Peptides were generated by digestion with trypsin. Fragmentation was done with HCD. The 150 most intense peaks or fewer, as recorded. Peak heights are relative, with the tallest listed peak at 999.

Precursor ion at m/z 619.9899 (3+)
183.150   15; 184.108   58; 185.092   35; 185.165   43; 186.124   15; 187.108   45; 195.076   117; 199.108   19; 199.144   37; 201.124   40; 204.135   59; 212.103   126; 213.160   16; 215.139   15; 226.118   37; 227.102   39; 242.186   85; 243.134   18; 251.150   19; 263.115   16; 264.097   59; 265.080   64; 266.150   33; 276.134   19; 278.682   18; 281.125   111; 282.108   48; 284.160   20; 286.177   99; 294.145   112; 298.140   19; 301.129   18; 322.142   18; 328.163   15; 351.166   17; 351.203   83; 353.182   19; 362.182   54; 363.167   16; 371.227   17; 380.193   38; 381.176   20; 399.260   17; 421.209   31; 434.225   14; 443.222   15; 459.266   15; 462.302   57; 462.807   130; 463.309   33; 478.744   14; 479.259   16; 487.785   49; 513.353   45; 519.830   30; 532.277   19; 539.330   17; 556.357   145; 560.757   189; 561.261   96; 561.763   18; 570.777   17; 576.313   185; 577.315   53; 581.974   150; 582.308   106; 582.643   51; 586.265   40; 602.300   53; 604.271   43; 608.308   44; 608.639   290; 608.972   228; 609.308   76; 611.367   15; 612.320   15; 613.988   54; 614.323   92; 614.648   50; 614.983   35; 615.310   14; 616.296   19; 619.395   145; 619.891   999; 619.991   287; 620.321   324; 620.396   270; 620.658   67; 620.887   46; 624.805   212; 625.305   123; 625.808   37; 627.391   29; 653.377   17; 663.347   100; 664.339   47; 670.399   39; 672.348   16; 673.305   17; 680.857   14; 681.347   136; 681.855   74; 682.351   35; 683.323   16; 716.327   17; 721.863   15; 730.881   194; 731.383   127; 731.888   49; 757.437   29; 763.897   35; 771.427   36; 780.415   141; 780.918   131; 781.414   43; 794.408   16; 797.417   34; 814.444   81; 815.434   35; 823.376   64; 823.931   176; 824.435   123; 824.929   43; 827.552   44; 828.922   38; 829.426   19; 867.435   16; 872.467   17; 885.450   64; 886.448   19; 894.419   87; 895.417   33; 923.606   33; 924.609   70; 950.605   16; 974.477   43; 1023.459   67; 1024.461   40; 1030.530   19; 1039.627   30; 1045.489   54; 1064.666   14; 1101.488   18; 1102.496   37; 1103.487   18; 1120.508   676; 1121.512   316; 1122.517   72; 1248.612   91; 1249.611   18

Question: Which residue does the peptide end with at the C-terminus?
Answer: Lysine, symbol K.

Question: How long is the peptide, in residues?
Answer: Peptide length = 17 residues.

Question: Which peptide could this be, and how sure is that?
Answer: NPSVVIKPEAC(cam)SPQFGK (confidence 99%)

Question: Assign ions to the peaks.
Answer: 204.135 [y2], 351.203 [y3], 479.259 [y4], 576.313 [y5], 663.347 [y6], 823.376 [y7], 894.419 [y8], 1023.459 [y9], 1120.508 [y10], 560.757 [y10++], 1248.612 [y11], 624.805 [y11++], 681.347 [y12++], 730.881 [y13++], 780.415 [y14++], 823.931 [y15++], 872.467 [y16++], 581.974 [y16+++], 212.103 [b2], 186.124 [y2-H2O], 187.108 [y2-NH3], 1102.496 [y10-H2O], 616.296 [y11-NH3++], 672.348 [y12-H2O++], 195.076 [b2-NH3], 281.125 [b3-H2O], 282.108 [b3-NH3], 380.193 [b4-H2O], 381.176 [b4-NH3], 184.108 [a2], 613.988 [parent-H2O+++], 619.991 [parent+++], 185.092 [internal-PS], 185.165 [internal-VI-CO], 199.108 [internal-PE-CO], 199.144 [internal-VV], 213.160 [internal-VI], 226.118 [internal-PQ], 227.102 [internal-PE], 242.186 [internal-IK], 266.150 [internal-PSV-H2O], 276.134 [internal-QF], 284.160 [internal-PSV], 286.177 [internal-SVV], 298.140 [internal-PEA], 399.260 [internal-SVVI], 561.261 [y10++ 13C], 561.763 [y10++ 13C2], 577.315 [y5 13C], 582.308 [y16+++ 13C], 582.643 [y16+++ 13C2], 614.323 [parent-H2O+++ 13C], 620.321 [parent+++ 13C], 620.658 [parent+++ 13C2], 625.305 [y11++ 13C], 625.808 [y11++ 13C2], 731.383 [y13++ 13C], 731.888 [y13++ 13C2], 780.918 [y14++ 13C], 781.414 [y14++ 13C2], 824.435 [y15++ 13C], 824.929 [y15++ 13C2], 895.417 [y8 13C], 1024.461 [y9 13C], 1121.512 [y10 13C], 1122.517 [y10 13C2], 1249.611 [y11 13C]